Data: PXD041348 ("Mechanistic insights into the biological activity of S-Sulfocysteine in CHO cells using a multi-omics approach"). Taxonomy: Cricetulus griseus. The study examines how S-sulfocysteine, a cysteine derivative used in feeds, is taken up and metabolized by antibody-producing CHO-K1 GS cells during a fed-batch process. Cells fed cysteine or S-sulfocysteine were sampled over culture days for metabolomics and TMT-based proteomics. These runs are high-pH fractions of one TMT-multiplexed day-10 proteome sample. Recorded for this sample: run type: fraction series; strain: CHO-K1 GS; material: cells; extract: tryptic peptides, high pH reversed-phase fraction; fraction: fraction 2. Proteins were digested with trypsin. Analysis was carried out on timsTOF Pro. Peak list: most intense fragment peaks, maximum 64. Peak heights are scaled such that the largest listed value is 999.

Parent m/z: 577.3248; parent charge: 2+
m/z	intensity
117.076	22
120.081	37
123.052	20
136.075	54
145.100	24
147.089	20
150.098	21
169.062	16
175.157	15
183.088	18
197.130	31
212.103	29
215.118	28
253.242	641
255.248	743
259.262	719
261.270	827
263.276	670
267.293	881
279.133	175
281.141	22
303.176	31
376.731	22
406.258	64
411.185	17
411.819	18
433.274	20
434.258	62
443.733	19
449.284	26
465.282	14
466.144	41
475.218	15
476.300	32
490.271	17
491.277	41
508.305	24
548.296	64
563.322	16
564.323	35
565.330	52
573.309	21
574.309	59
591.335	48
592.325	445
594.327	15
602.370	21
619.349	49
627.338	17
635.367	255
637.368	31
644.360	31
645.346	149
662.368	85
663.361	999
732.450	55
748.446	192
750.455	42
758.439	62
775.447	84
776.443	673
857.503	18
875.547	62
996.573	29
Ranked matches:
1. [TMTpro]-EGTALVPY - fairly confident
Modifications: a TMTpro tag on the N-terminus
Elemental formula: C47[13C]7H85N9[15N]2O16
Calculated mass: 1152.6351 Da
Intensity explained: 36%
Cleavages seen: 6 of 7
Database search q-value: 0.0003
Peptide ends: one end was not made by the enzyme
Stretches of unproven order: P7-Y8
Annotated peaks: 279.133: y2, 434.258: b1, 491.277: b2, 592.325: b3, 663.361: b4, 776.443: b5, 574.309: b3-H2O, 645.346: b4-H2O, 758.439: b5-H2O, 857.503: b6-H2O, 406.258: a1, 635.367: a4, 748.446: a5, 136.075: immonium Y